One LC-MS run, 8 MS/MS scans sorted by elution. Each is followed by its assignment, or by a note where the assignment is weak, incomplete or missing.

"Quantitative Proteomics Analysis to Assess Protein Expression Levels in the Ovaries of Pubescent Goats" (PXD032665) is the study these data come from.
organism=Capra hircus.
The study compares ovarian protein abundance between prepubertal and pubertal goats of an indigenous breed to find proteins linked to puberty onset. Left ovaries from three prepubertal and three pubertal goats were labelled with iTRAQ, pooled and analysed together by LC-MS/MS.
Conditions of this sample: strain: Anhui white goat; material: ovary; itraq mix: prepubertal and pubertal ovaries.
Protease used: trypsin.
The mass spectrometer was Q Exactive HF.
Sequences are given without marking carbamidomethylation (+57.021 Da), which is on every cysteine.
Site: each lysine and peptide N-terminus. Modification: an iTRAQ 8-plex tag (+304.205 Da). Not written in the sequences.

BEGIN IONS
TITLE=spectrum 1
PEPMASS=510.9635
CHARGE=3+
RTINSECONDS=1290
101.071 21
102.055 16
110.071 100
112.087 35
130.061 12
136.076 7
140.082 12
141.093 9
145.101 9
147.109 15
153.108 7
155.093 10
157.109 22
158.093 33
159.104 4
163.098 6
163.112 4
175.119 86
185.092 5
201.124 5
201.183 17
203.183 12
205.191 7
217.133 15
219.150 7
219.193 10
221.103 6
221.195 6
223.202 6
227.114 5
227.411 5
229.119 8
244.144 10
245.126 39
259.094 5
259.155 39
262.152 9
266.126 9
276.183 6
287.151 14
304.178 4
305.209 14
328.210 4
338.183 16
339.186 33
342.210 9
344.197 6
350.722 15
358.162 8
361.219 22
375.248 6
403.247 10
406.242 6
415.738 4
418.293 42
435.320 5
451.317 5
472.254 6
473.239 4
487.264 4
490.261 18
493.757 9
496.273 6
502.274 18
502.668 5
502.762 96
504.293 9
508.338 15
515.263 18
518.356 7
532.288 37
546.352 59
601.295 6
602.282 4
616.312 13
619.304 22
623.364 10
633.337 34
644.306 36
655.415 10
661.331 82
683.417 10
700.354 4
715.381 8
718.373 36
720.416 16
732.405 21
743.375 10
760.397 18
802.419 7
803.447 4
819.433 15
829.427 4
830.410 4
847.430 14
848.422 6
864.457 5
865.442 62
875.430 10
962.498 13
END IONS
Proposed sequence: LQHQPDGK (prob. 0.90)
Intensity explained: 20%; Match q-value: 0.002; Residues whose order the peaks leave open: none
Peak labels: immonium H (110.07), b2 (546.35), b1 (418.29), immonium Q (101.07), y4 (720.42), y2 (508.34), cleaved tag (305.21), b3 (683.42), a3 (655.42), y3 (623.36), b3^2 (342.21), a2 (518.36), b4^2 (406.24), y1 (451.32), y5-18^2 (415.74)

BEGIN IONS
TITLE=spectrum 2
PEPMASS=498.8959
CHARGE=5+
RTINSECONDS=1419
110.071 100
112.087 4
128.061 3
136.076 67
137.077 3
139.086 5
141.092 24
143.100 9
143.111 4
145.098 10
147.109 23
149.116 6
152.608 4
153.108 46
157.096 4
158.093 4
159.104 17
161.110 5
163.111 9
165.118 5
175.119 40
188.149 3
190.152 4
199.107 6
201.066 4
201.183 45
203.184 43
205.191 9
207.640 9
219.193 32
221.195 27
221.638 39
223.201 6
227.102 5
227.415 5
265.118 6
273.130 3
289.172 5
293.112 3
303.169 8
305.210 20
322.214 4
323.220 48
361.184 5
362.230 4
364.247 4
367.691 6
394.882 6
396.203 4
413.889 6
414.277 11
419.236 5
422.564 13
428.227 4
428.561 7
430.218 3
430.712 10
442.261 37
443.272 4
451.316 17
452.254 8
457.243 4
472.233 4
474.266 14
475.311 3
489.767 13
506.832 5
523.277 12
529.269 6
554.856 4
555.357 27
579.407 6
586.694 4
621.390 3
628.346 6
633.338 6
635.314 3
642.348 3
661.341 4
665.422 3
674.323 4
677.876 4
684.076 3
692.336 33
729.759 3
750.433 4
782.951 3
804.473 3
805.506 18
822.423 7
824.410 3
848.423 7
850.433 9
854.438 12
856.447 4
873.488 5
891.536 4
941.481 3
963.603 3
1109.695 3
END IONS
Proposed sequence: no reliable match

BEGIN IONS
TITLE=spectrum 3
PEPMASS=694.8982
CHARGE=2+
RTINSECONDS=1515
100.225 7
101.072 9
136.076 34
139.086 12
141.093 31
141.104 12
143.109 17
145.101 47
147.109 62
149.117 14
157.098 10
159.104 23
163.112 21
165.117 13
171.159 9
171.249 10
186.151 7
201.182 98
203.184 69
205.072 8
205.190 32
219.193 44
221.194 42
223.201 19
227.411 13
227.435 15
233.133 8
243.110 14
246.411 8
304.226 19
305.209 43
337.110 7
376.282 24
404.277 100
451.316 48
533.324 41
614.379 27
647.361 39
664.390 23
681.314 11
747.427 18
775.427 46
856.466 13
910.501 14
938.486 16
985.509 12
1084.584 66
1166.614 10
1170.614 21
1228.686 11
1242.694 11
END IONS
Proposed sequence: unknown

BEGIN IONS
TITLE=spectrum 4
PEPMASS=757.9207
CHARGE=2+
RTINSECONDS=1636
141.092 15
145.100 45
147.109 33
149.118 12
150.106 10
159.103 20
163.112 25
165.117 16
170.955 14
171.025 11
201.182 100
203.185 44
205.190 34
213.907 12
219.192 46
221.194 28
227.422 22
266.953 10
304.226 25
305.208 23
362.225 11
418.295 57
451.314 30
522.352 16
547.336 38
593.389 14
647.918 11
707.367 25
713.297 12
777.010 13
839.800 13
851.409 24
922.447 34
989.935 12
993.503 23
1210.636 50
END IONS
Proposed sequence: LECSGAAAK (prob. 0.95)
Intensity explained: 31%; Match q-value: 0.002; Residues whose order the peaks leave open: S4-G5
Peak labels: b1 (418.30), b2 (547.34), b6 (922.45), y1 (451.31), b3 (707.37), b5 (851.41), b7 (993.50), cleaved tag (305.21), y2 (522.35), y3 (593.39)

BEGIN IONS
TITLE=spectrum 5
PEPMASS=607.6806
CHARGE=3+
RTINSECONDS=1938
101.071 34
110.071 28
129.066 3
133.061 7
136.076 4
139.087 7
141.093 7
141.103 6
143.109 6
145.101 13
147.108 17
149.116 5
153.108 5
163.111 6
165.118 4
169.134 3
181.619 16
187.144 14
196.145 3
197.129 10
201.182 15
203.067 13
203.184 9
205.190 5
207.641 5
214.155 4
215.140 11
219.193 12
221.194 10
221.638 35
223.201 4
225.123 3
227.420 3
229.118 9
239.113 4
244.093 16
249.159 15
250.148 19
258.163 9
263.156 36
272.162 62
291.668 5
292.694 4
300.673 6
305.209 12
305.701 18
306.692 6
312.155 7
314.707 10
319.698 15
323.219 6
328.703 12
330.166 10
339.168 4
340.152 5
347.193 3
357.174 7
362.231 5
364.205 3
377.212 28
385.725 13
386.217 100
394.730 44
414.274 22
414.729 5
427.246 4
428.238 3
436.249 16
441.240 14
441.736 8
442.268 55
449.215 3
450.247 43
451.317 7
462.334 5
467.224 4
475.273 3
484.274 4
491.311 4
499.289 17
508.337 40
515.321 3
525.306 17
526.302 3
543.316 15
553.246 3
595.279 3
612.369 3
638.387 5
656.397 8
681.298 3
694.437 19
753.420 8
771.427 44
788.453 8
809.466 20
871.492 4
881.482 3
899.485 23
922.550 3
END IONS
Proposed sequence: no reliable match

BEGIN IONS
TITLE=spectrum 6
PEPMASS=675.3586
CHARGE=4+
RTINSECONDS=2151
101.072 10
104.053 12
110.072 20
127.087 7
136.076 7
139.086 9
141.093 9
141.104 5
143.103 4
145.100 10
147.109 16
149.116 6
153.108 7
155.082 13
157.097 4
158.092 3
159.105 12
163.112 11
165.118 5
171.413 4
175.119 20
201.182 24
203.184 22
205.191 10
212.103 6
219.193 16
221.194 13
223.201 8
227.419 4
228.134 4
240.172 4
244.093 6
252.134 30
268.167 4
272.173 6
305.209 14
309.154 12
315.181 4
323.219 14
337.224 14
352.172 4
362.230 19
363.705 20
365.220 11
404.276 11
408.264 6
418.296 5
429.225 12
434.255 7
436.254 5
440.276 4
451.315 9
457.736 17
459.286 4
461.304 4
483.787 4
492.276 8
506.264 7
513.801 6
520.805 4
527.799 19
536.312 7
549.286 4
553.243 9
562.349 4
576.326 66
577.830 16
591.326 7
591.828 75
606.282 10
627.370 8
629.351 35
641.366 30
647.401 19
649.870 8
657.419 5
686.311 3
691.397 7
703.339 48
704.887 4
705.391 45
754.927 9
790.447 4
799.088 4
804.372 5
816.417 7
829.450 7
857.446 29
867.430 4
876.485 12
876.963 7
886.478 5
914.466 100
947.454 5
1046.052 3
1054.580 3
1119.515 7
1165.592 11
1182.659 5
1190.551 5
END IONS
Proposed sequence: not identified

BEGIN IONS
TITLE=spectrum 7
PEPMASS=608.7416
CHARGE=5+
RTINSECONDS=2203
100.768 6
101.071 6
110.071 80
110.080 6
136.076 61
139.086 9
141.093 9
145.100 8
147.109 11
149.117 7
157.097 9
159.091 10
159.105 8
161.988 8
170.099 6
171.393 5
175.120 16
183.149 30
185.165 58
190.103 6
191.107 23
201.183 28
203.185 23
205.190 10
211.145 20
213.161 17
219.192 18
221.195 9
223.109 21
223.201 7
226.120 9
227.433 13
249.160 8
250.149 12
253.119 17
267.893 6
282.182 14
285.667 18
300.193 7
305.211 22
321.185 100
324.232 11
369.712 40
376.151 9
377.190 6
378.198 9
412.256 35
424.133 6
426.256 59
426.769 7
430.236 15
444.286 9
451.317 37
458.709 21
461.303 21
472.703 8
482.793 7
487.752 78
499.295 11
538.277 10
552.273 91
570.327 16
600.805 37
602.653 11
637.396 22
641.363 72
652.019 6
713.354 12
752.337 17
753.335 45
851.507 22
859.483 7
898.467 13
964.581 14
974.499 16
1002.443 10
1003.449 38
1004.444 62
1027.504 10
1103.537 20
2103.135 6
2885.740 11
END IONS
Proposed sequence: RPWDDEPPQPKPLTHWK (prob. 0.90)
Intensity explained: 27%; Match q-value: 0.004; Residues whose order the peaks leave open: R1-D4, P8-Q9, P10-H15
Peak labels: b6^2 (552.27), immonium H (110.07), b5^2 (487.75), y1 (451.32), b7^2 (600.81), cleaved tag (305.21), y2 (637.40), b6 (1103.54), b5 (974.50), b4^2 (430.24), b9^2 (713.35), int. LTHW (538.28), immonium W (159.09), immonium Q (101.07)

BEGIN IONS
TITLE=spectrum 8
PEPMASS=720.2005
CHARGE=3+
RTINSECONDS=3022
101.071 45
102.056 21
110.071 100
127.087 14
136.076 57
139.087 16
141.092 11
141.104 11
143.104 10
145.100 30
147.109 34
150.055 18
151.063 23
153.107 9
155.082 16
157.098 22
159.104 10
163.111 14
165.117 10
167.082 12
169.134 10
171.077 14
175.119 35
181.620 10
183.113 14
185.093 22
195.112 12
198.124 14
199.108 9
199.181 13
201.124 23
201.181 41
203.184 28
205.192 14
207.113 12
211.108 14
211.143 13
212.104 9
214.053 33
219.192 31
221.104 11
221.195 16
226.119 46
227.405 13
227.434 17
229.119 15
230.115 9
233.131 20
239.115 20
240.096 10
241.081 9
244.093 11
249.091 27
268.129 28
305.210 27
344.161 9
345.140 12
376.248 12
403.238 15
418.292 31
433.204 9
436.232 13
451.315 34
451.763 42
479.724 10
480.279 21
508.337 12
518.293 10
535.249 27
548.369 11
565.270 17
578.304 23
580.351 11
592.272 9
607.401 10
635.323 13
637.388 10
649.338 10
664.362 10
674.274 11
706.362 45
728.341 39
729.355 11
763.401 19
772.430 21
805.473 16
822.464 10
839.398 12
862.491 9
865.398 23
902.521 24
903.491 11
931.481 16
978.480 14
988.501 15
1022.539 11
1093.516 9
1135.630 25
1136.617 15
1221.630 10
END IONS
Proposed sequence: unidentified